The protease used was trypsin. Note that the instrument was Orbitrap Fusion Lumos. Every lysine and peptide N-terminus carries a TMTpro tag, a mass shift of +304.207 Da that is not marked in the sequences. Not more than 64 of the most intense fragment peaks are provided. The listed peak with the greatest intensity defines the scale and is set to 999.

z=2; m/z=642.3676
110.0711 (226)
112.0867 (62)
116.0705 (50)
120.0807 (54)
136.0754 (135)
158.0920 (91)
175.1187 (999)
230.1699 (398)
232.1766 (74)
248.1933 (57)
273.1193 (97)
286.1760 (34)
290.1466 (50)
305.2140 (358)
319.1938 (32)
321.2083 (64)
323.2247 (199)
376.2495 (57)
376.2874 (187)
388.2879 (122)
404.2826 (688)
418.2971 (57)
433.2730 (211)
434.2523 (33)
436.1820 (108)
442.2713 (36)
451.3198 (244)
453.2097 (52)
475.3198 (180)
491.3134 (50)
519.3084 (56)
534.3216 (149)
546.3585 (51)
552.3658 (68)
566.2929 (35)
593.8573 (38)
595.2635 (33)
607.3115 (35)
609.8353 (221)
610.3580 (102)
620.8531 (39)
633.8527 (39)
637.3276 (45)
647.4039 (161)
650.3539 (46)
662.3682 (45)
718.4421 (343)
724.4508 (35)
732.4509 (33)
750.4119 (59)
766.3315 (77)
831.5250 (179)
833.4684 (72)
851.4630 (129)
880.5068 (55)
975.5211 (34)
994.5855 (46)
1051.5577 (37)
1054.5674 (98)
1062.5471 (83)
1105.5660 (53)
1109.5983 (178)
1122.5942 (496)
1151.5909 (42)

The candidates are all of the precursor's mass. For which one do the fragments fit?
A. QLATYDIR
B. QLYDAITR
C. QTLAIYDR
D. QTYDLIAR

The peptide is QTLAIYDR (C). Totals of matched b and y ions: 7 for A, 5 for B, 13 for C and 6 for D.

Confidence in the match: 99%
Matched peaks: 112.0867 [immonium R-NH3], 136.0754 [immonium Y], 158.0920 [y(1)-NH3], 175.1187 [y(1)], 273.1193 [y(2)-NH3], 286.1760 [internal-TLA], 290.1466 [y(2)], 305.2140 [intact tag], 433.2730 [b(1)], 436.1820 [y(3)-NH3], 453.2097 [y(3)], 534.3216 [b(2)], 566.2929 [y(4)], 633.8527 [prec-NH3++], 637.3276 [y(5)], 647.4039 [b(3)], 718.4421 [b(4)], 750.4119 [y(6)], 831.5250 [b(5)], 851.4630 [y(7)], 994.5855 [b(6)]